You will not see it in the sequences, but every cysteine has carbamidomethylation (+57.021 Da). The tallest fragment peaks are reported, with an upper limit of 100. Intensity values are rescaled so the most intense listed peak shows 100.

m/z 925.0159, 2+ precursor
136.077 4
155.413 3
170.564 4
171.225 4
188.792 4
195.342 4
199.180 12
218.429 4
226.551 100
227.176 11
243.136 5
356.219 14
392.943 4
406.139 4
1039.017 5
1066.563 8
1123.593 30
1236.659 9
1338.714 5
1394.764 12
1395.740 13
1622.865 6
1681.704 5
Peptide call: ILEVGTLGGYSTIWLAR
Probability: 90%
Elemental formula: C86H137N21O24; Calculated mass: 1848.0145 Da; Error: +1.5 ppm; Share of listed intensity explained: 40%; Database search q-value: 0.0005; From protein: O-methyltransferase family 3 protein (FOMPIDRAFT_1110334, S8ELL7); Residues: 65-81; Order not fixed by the main ion series: G5-T6, G9-R17
Fragment assignments: y10+ (1123.593), b3+ (356.219), y13+ (1394.764), a2+ (199.180), b2+ (227.176), y11+ (1236.659), y9+ (1066.563), y15+ (1622.865), Y immonium (136.077)

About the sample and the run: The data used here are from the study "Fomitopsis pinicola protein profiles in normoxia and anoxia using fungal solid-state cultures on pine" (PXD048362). The sample material stems from Fomitopsis pinicola. Protein digestion was performed with trypsin. Instrument of acquisition: Orbitrap Exploris 480.